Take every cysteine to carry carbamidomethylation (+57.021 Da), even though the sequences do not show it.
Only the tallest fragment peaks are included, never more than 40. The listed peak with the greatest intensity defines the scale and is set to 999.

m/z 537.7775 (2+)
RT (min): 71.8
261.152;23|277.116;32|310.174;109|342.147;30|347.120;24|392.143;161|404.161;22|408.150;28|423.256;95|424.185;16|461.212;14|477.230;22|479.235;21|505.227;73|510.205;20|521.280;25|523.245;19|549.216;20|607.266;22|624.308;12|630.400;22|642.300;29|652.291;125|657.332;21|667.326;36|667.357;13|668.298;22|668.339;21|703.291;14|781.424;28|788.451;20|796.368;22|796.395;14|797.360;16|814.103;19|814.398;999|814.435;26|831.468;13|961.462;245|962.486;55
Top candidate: IFFEDLYK
Estimated confidence: very strong, 99%
Runners-up: none found
Chemical formula: C54H75N9O14; Theoretical neutral mass: 1073.5433 Da; Mass error: -2.7 ppm; From protein: Lysophospholipase, alpha-beta hydrolase superfamily (SAMN05444388_115113, A0A1M5V390); Species: Flavobacterium johnsoniae; Precursor neutral mass: 1073.540 Da; Stretches of unproven order: E4-D5, Y7-K8
Fragment assignments: 277.12: FE internal; 310.17: y2; 392.14: FED internal; 423.26: y3; 424.19: FFE internal; 505.23: FEDL internal; 652.29: b5; 667.33: y5; 797.36: y6-NH3; 814.40: y6; 961.46: y7

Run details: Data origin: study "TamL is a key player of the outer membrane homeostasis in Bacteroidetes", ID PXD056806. Sample organism: Flavobacterium johnsoniae. Conditions of this sample: medium: CYE medium. The protein sample was treated with trypsin for digestion. Acquired on timsTOF Pro.